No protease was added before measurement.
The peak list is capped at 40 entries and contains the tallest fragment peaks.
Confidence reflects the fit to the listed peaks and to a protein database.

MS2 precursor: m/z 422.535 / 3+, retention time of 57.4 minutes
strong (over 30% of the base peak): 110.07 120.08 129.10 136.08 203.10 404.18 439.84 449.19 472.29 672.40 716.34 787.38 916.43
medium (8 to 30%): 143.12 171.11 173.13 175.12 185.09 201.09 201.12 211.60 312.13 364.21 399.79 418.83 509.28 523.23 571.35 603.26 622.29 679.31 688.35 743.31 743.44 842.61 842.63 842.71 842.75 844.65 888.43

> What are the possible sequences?
SSHHPGIAEFPS (0.99)

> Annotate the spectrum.
imm. H (110.07), imm. F (120.08), int GI-CO (143.12), int GI (171.11), y2-H2O (185.09), int AE (201.09), y2 (203.10), b3 (312.13), b4 (449.19), b6 (603.26), a7 (688.35), b7 (716.34), b8 (787.38), a9 (888.43), b9 (916.43)

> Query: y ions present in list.
y2.

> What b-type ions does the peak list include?
b3, b4, b6, b7, b8 and b9.